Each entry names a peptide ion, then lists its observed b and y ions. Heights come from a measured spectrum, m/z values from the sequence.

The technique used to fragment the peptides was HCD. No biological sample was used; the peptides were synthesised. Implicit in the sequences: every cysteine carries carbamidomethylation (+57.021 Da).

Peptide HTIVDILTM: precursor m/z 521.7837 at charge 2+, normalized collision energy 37
- 150.058/61 y1
- 239.114/45 b2
- 251.106/71 y2
- 352.198/19 b3
- 447.258/4 b8^2
- 451.266/14 b4
- 566.293/100 b5
- 679.377/60 b6
- 792.461/8 b7

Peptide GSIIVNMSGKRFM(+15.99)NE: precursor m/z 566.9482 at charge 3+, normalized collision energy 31
- 145.061/5 b2
- 148.060/10 y1
- 258.145/10 b3
- 262.103/2 y2
- 371.229/4 b4
- 492.732/3 y8^2
- 558.252/6 y9^2
- 615.274/38 y10^2
- 664.808/91 y11^2
- 721.350/100 y12^2
- 777.892/15 y13^2
- 840.403/1 y6
- 897.425/4 y7
- 984.457/8 y8
- 1115.497/4 y9
- 1229.540/4 y10

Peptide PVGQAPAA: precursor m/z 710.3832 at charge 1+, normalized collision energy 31
- 161.092/2 y2
- 197.128/27 b2
- 254.150/19 b3
- 258.145/79 y3
- 329.182/27 y4
- 382.208/76 b4
- 453.246/100 b5
- 514.262/2 y6
- 550.298/7 b6
- 613.330/2 y7
- 621.336/7 b7

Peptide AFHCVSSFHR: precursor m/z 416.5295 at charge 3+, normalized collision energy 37
- 156.593/16 y2^2
- 175.119/100 y1
- 219.113/4 b2
- 230.127/10 y3^2
- 273.643/4 y4^2
- 312.178/73 y2
- 317.159/4 y5^2
- 356.172/35 b3
- 459.246/43 y3
- 515.238/4 y8^2
- 516.202/13 b4
- 546.278/51 y4
- 633.310/62 y5
- 732.379/22 y6
- 892.409/33 y7

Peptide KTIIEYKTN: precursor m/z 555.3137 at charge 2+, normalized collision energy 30
- 133.061/44 y1
- 230.150/63 b2
- 234.108/100 y2
- 343.234/44 b3
- 362.203/74 y3
- 384.200/4 y6^2
- 456.318/33 b4
- 489.287/41 b8^2
- 525.267/93 y4
- 585.361/26 b5
- 654.309/93 y5
- 748.424/81 b6
- 767.393/96 y6
- 876.519/67 b7
- 880.477/96 y7
- 977.567/7 b8
- 981.525/85 y8